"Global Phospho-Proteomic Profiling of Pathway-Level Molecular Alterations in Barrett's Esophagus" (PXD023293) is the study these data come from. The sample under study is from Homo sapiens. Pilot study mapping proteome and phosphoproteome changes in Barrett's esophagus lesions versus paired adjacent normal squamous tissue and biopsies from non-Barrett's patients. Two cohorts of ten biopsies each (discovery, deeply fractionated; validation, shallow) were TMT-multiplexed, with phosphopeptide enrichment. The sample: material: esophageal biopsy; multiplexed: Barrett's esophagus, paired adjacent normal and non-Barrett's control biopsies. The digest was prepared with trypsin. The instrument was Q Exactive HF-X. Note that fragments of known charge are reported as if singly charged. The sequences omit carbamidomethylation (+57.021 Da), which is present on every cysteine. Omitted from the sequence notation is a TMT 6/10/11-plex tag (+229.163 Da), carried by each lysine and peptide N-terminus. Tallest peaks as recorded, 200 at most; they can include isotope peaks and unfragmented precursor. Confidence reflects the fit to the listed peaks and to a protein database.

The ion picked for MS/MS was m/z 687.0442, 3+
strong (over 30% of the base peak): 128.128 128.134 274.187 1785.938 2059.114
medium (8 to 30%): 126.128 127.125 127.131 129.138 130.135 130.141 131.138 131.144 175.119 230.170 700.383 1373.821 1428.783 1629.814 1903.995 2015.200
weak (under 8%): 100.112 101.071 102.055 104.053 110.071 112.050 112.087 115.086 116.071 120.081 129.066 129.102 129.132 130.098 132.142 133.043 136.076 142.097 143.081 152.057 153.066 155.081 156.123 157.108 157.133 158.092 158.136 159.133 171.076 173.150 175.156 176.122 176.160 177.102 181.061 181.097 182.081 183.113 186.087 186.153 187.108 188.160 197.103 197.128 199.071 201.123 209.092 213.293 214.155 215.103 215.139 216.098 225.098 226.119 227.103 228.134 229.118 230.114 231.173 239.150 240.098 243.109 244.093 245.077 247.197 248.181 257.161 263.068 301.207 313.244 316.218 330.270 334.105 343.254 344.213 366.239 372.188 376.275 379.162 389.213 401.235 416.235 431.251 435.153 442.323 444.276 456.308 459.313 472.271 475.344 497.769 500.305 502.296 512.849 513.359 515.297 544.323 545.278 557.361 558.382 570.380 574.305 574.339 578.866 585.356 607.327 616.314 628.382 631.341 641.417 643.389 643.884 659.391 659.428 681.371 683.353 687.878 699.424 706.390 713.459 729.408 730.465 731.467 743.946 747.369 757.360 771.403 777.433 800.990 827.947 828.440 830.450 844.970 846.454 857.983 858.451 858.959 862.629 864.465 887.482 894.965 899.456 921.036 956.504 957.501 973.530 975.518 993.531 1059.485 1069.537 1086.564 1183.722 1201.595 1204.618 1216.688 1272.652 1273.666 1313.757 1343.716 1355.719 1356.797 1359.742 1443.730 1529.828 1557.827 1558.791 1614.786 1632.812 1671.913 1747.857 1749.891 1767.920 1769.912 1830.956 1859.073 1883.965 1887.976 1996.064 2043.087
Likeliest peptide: NGALDQQKDELDVR
Estimated confidence: 99%
Close rivals: n/a
Modified residues: only the fixed ones | Molecular formula: C81[13C]8H149N23[15N]2O30 | Precursor error: -0.2 ppm | Share of listed intensity explained: 69% | Bond coverage: 13 of 13 | Species: Homo sapiens | Measured neutral mass: 2058.111 Da | Order not shown by the fragments: none
Explained peaks:
101.071 → imm(Q)
102.055 → imm(E)
112.087 → imm(R-NH3)
126.128 → reporter
127.125 → reporter
127.131 → reporter
128.128 → reporter
128.134 → reporter
129.066 → int. GA
129.132 → reporter
129.138 → reporter
130.135 → reporter
130.141 → reporter
131.138 → reporter
131.144 → reporter
132.142 → reporter isotope
157.108 → y1-H2O
158.092 → y1-NH3
175.119 → y1
176.122 → y1 isotope
187.108 → int. DV-CO
201.123 → int. LD-CO
215.103 → int. DV
216.098 → int. DQ-CO
229.118 → int. LD
230.170 → intact tag
231.173 → intact tag isotope
244.093 → int. DQ
245.077 → int. DE
257.161 → y2-NH3
274.187 → y2
316.218 → a1
344.213 → b1
372.188 → y3-NH3
389.213 → y3
401.235 → b2
444.276 → a3
472.271 → b3
502.296 → y4
557.361 → a4
585.356 → b4
631.341 → y5
681.371 → parent-NH3+++
683.353 → b5-NH3
700.383 → b5
729.408 → int. DQQK
828.440 → b6
956.504 → b7
1313.757 → b8
1359.742 → y9
1428.783 → b9
1529.828 → a10
1557.827 → b10
1767.920 → b12-H2O
1785.938 → b12
2059.114 → parent